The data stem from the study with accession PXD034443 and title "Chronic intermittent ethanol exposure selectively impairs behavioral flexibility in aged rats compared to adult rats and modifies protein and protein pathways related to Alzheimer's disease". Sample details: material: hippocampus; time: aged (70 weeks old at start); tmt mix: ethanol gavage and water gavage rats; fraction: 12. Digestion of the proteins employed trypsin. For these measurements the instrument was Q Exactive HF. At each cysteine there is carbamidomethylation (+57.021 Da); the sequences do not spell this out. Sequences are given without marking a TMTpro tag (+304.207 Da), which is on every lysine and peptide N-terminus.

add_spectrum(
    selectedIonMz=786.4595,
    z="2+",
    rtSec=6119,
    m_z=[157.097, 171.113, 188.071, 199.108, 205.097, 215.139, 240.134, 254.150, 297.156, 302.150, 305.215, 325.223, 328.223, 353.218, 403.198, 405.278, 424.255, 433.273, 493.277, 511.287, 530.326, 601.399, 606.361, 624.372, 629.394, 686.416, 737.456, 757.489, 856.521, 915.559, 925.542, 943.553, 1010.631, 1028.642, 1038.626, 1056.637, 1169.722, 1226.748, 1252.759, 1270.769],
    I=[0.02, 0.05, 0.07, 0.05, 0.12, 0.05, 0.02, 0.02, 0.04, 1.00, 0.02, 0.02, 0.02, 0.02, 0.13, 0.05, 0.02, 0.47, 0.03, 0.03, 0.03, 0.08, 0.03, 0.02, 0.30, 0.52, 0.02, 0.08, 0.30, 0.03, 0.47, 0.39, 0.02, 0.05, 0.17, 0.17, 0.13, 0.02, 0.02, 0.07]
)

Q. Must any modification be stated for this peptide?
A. No, there is none to report.

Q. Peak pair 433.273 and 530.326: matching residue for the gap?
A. It works out to 97.053, which fits proline (P) (residue mass 97.053).

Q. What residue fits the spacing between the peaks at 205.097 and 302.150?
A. gap=97.053; residue=proline (P); residue mass=97.053

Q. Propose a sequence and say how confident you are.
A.
* QPVGVASIITPW (near certain, 99%)

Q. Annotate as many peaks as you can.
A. internal VG 157.097; internal VA 171.113; internal TP 199.108; y1 205.097; internal IT 215.139; internal PVG 254.150; y2 302.150; tag ion 305.215; internal IIT 328.223; internal PVGV 353.218; y3 403.198; a1 405.278; internal PVGVA 424.255; b1 433.273; internal PVGVAS 511.287; b2 530.326; a3 601.399; b3 629.394; b4 686.416; b6 856.521; a7 915.559; b7-H2O 925.542; b7 943.553; a8 1028.642; b8-H2O 1038.626; b8 1056.637; b9 1169.722; b10-H2O 1252.759; b10 1270.769

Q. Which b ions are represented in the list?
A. b1, b2, b3, b4, b6, b7, b8, b9 and b10.

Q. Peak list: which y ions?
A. y1, y2 and y3.